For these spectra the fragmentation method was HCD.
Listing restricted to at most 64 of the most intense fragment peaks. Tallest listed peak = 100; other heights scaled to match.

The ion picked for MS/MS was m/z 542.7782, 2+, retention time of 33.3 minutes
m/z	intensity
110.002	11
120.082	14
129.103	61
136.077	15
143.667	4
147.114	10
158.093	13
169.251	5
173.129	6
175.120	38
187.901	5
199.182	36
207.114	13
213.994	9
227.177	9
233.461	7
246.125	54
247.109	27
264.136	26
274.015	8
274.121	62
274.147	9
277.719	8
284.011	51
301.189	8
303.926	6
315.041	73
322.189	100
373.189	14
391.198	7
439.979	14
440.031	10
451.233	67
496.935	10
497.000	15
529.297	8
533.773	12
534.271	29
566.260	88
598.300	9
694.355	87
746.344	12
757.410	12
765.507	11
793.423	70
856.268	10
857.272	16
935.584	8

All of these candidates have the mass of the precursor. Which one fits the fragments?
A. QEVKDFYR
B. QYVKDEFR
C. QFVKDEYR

Option: B; peptide: QYVKDEFR. How many b and y ions does each candidate match? 1 for A, 7 for B and 1 for C.

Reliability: 0.99
Assigned peaks:
175.120: y1
322.189: y2
451.233: y3
566.260: y4
694.355: y5
793.423: y6
391.198: b3
158.093: y1-NH3
274.121: b2-H2O
373.189: b3-H2O
746.344: b6-NH3
264.136: a2
533.773: precursor-H2O++
120.082: imm(F)
136.077: imm(Y)